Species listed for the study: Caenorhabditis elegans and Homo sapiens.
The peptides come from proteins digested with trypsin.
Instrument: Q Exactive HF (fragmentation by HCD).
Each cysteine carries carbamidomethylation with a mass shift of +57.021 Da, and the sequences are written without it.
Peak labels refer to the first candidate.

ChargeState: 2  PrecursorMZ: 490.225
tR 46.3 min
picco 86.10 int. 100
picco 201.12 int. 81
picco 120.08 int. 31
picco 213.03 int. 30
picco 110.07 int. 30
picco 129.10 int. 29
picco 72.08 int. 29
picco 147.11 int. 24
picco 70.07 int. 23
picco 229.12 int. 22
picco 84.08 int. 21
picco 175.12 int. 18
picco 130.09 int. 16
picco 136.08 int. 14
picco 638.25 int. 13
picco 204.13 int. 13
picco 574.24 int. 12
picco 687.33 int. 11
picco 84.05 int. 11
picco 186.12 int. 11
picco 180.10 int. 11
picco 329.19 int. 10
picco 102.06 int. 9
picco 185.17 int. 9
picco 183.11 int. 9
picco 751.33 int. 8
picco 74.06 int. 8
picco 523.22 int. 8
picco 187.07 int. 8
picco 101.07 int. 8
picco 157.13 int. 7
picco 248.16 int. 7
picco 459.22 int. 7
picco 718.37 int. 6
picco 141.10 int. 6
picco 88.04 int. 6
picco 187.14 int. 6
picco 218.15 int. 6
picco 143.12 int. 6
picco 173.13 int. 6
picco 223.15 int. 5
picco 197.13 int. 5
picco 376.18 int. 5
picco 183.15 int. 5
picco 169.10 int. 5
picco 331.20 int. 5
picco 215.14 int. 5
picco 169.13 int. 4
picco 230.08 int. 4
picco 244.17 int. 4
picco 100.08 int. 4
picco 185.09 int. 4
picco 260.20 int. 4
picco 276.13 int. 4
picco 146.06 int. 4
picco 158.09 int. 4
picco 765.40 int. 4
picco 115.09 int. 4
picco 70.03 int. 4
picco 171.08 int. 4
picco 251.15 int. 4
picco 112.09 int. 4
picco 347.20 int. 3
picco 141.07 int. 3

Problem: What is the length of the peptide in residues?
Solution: The peptide is 9 residues long.

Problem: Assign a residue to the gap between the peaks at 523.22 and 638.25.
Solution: A residue mass of 115.03, that of aspartate (D), matches the observed gap of 115.03.

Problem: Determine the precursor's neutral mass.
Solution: By the relation M = (m/z − 1.00728) × 2, M is 978.435 Da.

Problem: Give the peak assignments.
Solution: immonium K-NH3 at 84.08, immonium L/I at 86.10, a1 at 88.04, y1-H2O at 129.10, y1-NH3 at 130.09, y1 at 147.11, y2-H2O at 186.12, a2 at 201.12, y2 at 204.13, b2 at 229.12, int(GDG) at 230.08, y4 at 376.18, y5-CH4SO at 459.22, y5 at 523.22, y6 at 638.25, y7-CH4SO at 687.33, y7 at 751.33

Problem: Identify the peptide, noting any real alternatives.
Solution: DLIDM(ox)GDGK, very strong

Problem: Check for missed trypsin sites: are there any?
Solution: None.

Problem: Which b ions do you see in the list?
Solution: b2.

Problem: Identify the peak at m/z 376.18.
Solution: The peak at m/z 376.18 comes from y4, that is, the last 4 residues (GDGK), charge 1+.